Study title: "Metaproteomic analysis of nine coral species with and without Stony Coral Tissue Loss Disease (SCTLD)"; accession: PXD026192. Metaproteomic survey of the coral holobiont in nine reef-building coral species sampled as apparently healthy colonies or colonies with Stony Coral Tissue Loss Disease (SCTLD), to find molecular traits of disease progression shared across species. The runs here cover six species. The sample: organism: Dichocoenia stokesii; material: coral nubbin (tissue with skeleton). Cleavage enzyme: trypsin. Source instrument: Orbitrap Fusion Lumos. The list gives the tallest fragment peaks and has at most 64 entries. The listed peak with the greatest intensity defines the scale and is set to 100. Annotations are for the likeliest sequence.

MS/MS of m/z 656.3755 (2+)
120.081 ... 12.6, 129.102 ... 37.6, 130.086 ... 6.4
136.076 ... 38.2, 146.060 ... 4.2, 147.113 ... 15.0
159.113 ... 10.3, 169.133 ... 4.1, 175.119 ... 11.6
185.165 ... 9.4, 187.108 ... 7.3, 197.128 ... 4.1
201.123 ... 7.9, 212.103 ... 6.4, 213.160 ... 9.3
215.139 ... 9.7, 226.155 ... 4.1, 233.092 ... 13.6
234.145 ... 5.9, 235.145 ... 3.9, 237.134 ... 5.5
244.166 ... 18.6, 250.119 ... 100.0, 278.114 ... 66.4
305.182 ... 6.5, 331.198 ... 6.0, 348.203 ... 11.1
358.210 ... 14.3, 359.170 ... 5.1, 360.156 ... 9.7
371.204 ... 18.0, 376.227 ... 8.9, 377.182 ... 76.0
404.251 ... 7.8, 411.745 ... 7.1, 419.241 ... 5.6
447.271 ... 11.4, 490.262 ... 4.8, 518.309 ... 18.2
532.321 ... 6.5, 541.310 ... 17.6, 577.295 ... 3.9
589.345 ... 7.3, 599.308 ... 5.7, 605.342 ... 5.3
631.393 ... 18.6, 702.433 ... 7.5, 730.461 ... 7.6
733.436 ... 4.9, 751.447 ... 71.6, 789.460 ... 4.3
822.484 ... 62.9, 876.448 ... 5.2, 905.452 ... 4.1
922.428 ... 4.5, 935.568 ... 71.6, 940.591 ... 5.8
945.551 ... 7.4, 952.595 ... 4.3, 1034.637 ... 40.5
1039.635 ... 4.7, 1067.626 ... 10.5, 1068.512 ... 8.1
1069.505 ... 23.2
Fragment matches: 147.113 [y1] | 234.145 [y2] | 305.182 [y3] | 404.251 [y4] | 541.310 [y5] | 751.447 [y7] | 376.227 [y7 2+] | 822.484 [y8] | 411.745 [y8 2+] | 935.568 [y9] | 1034.637 [y10] | 278.114 [b2] | 377.182 [b3] | 490.262 [b4] | 129.102 [y1-H2O] | 130.086 [y1-NH3] | 733.436 [y7-H2O] | 359.170 [b3-H2O] | 360.156 [b3-NH3] | 250.119 [a2] | 185.165 [int. VI-CO] | 213.160 [int. VI] | 237.134 [int. HV] | 348.203 [int. PLH] | 419.241 [int. APLH] | 447.271 [int. PLHV] | 518.309 [int. PLHVA] | 605.342 [int. PLHVAS] | 136.076 [immonium Y]
Possible sequences:
* NYVIAPLHVASK | 0.99
Modified residues: none
Elemental formula: C61H98N16O16
Calculated mass: 1310.7347 Da
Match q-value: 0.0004
Order taken from the database: N1-Y2, P6-L7